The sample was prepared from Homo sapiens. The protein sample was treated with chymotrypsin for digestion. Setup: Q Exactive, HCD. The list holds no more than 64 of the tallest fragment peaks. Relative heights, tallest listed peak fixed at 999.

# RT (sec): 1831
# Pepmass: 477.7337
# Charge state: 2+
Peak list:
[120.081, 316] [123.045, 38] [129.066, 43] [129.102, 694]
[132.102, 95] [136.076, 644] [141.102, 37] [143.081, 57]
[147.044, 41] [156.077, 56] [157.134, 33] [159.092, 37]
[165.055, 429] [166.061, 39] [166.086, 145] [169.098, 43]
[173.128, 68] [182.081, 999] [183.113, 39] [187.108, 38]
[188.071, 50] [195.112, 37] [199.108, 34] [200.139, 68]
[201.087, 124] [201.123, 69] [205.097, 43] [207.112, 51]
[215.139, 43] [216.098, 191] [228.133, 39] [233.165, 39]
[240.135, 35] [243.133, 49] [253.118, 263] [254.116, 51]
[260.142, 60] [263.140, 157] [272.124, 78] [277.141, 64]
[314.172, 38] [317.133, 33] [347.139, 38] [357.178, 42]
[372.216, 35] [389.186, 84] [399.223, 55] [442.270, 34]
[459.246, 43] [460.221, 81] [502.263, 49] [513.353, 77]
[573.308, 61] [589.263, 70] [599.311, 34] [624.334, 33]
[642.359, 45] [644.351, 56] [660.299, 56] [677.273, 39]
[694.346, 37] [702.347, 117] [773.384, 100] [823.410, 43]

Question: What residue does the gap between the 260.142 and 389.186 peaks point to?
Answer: The gap equals 129.044 and corresponds to glutamate (E), which has a residue mass of 129.043.

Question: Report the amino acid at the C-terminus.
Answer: Tyrosine, symbol Y.

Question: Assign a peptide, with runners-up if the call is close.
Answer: MKEIAEAY, 0.99

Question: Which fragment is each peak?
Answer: 182.081 -> y1, 253.118 -> y2, 823.410 -> y7, 260.142 -> b2, 389.186 -> b3, 502.263 -> b4, 573.308 -> b5, 702.347 -> b6, 773.384 -> b7, 272.124 -> int AEA, 314.172 -> int EIA, 136.076 -> imm(Y)

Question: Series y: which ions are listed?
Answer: y1, y2 and y7.

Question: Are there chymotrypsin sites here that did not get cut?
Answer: Zero missed sites.

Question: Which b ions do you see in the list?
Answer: b2, b3, b4, b5, b6 and b7.